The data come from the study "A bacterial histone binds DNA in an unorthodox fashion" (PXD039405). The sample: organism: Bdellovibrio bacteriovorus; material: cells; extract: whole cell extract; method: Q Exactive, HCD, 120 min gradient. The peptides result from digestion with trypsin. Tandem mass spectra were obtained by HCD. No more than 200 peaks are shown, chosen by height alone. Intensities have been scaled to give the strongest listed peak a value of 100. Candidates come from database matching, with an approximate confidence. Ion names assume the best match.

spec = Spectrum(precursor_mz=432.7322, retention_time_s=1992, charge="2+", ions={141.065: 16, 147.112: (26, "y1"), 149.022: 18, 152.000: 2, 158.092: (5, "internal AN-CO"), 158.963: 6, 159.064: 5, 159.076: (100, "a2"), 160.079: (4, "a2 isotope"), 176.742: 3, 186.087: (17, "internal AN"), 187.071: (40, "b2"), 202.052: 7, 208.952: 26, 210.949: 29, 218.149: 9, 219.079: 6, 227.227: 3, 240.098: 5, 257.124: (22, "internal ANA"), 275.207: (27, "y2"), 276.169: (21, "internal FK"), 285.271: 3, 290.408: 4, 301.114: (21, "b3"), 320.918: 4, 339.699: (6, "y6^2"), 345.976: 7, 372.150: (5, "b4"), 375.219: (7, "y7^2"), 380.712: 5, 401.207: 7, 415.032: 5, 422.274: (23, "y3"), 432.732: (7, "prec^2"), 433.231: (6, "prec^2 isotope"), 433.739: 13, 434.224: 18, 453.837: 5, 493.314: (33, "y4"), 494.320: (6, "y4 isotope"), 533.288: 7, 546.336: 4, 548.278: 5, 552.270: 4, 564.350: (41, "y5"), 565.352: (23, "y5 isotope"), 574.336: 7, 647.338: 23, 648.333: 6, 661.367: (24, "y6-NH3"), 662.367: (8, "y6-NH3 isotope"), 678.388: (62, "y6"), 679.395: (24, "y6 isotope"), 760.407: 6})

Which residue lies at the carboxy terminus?
Lysine [K].

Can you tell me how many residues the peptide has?
Residue count: 8.

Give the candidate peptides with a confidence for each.
DANAAFKK
Estimated probability: 99%
Other candidates: none in contention

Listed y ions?
y1, y2, y3, y4, y5, y6 and y7.

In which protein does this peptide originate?
Peptidase M16 (B9G79_13245, A0A1Z3NAK2, Bdellovibrio bacteriovorus), residues 434 to 441.